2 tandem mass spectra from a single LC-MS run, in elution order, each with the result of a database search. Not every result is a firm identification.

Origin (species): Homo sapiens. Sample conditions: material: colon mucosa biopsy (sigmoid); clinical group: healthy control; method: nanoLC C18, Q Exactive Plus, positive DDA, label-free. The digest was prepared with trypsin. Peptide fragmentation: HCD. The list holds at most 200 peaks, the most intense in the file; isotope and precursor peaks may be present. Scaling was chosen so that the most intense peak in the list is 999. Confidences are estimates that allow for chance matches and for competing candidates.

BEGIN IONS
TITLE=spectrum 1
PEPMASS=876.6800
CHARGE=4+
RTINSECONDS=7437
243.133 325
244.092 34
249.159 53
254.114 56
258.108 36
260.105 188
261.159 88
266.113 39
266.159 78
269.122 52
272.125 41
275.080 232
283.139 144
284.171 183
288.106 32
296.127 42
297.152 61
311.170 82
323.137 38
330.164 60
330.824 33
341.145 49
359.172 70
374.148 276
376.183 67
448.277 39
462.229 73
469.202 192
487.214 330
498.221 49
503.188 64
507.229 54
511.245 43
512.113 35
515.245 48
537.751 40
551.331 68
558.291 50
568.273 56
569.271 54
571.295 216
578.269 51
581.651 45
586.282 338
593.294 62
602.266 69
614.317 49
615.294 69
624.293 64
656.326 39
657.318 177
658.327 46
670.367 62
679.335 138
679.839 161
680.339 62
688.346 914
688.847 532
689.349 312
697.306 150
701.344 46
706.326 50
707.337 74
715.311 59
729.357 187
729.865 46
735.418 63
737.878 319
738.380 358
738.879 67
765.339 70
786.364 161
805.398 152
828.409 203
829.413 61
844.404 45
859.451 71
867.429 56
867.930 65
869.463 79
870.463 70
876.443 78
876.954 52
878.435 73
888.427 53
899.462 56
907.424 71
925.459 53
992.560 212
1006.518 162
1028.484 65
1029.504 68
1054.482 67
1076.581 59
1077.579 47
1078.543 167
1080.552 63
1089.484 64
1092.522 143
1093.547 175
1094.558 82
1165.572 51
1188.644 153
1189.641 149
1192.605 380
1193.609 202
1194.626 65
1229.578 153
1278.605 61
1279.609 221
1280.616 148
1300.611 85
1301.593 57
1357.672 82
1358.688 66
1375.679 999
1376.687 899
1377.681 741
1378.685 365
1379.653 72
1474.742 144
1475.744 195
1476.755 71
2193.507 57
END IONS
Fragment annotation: 1375.679 = y12 | 688.346 = y12(2+) | 1376.687 = y12 iso1 | 1377.681 = y12 iso2 | 688.847 = y12(2+) iso1 | 1378.685 = y12 iso3 | 738.380 = y13(2+) iso1 | 586.282 = internal PSSSQV | 487.214 = internal PSSSQ | 243.133 = b2 | 737.878 = y13(2+) | 689.349 = y12(2+) iso2 | 374.148 = internal NC(cam)V | 571.295 = y4 | 828.409 = b8 | 1475.744 = y13 iso1 | 729.357 = y13-NH3(2+) | 284.171 = y2 | 1093.547 = y9 | 1006.518 = y8 | 679.839 = y12-NH3(2+) | 1229.578 = y22-NH3(2+) | 283.139 = internal PGQ | 1474.742 = y13 | 679.335 = y12-H2O(2+) | 1094.558 = y9 iso1 | 1357.672 = y12-H2O | 869.463 = y7 | 266.159 = y2-H2O | 1476.755 = y13 iso2 | 359.172 = internal C(cam)VV | 870.463 = y7 iso1 | 1029.504 = y18-H2O(2+) | 738.879 = y13(2+) iso2 | 867.930 = y15(2+) iso1 | 1028.484 = b10 | 503.188 = internal DLNC(cam) | 680.339 = y12-NH3(2+) iso1 | 670.367 = y5 | 829.413 = b8 iso1 | 330.164 = internal TLD | 867.429 = y15(2+) | 254.114 = internal PSS-H2O | 507.229 = internal PGQSH | 925.459 = y25(3+) | 578.269 = internal PGQSHA | 729.865 = y13-NH3(2+) iso1 | 272.125 = internal PSS | 258.108 = internal AEG
Putative peptide: IEPSSSQVAEGQTLDLNC(cam)VVPGQSHAQVTWHK with an M+1 precursor (fair); else IEPSSSQVAEGQTLDLN(deam)C(cam)VVPGQSHAQVTWHK (speculative)
Either deamidation, or the instrument picked a heavier isotope.
Organism: Homo sapiens

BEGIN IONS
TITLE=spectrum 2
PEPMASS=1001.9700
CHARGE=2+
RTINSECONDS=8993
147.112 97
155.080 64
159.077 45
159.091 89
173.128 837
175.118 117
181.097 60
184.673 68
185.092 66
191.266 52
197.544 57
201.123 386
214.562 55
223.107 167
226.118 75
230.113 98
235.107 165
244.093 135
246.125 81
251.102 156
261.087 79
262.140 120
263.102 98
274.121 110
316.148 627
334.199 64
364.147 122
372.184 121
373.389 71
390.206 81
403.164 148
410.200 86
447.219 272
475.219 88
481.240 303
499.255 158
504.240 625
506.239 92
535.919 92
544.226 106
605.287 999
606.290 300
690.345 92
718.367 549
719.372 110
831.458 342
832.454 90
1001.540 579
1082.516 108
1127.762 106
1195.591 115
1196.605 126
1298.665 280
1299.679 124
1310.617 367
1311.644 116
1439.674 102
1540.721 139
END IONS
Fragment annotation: 605.287 = y6 | 173.128 = a2 | 316.148 = b3 | 504.240 = y5 | 718.367 = y7 | 201.123 = b2 | 1310.617 = y12 | 831.458 = y8 | 606.290 = y6 iso1 | 447.219 = y4 | 235.107 = internal DF-CO | 1540.721 = y14 | 244.093 = internal QD | 364.147 = internal DFT | 372.184 = y3-H2O | 262.140 = y2 | 1195.591 = y11 | 719.372 = y7 iso1 | 1439.674 = y13 | 263.102 = internal DF | 147.112 = y1 | 832.454 = y8 iso1 | 159.077 = internal TG
Putative peptide: TVDFTQ(deam)DSNYLLTGGQDK (fair); else TVDFTQDSNYLLTGGQDK with an M+1 precursor (speculative)
Either deamidation, or the instrument picked a heavier isotope.
Organism: Homo sapiens